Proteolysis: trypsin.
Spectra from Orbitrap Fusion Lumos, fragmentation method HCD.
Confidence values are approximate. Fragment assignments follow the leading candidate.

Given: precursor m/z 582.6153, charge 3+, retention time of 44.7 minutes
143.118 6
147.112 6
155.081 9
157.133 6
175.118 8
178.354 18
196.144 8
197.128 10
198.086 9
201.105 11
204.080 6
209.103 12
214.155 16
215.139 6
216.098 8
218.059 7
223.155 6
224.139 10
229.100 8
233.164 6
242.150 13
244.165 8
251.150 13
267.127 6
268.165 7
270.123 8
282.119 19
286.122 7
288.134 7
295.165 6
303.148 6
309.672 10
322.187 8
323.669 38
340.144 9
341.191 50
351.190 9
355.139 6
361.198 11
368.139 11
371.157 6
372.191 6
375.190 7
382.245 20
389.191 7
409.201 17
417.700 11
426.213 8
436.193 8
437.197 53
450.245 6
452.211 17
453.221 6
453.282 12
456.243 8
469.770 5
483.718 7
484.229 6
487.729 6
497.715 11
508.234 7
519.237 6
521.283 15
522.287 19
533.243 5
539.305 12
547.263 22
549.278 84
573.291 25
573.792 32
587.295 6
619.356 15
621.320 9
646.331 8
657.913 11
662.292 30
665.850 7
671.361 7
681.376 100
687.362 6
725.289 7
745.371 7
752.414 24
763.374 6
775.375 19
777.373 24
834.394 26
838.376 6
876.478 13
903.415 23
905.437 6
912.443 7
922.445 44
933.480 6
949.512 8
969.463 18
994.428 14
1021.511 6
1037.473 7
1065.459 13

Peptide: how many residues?
Residues: 17.

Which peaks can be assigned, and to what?
ion	m/z
y3	382.245
y4	453.282
y6	681.376
y6^2	341.191
y7	752.414
y8	912.443
y9	969.463
b3	282.119
b5	436.193
b6	549.278
b7	646.331
b7^2	323.669
b8	777.373
b8^2	389.191
b9	834.394
b9^2	417.700
b10	994.428
b10^2	497.715
b11	1065.459
a6	521.283
internal PGL	268.165
internal PMG	286.122
internal AHI	322.187
internal MAH	340.144
internal PMAH	437.197

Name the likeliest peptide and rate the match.
SGHPGLPMGC(cam)APMAHIL (99%)

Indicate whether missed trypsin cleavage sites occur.
None.